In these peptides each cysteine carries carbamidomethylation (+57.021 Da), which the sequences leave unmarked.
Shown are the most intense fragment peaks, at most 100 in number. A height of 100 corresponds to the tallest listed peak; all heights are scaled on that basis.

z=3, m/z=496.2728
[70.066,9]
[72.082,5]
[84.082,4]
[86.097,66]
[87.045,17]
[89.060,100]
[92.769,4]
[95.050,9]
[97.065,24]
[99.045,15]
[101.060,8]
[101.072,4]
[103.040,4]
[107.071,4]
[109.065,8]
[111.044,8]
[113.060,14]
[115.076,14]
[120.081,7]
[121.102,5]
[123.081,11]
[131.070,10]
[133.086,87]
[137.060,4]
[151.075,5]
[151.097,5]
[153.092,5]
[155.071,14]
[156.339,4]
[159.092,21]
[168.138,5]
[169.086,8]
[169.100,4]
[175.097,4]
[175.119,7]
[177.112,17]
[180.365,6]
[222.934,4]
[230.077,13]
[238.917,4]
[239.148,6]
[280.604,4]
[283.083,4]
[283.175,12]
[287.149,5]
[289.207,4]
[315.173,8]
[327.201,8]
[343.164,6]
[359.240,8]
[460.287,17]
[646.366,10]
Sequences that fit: {"DNLLQSGLWTALR": "99%"}
Chemical formula: C66H107N19O20
Calculated mass: 1485.7940 Da
Precursor error: +1.7 ppm
Intensity explained: 24%
Cleavages seen: 6 of 12
Protein: Na(+)-translocating NADH-quinone reductase subunit A (nqrA, Q9HZK6)
Residues: 120-132
Measured neutral mass: 1485.797 Da
Order taken from the database: D1-N2, L4-L8, A11-L12
Interpreted peaks: 86.097 immonium L/I; 101.072 immonium Q; 159.092 immonium W; 175.119 y(1); 230.077 b(2); 315.173 y(5)-NH3^2; 343.164 b(3); 359.240 y(3); 460.287 y(4); 646.366 y(5)

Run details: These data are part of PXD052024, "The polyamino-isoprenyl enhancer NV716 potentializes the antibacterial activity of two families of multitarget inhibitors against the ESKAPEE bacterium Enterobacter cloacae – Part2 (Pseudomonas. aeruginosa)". The sample derives from Pseudomonas aeruginosa BWHPSA046. Recorded for this sample: strain: PAO1; material: total cell lysate; extract: streptavidin enrichment of desthiobiotin-clicked proteins. Peptides were produced with trypsin as the protease. Instrument = Q Exactive Plus. Charge deconvolution was applied to those fragments whose charge was readable.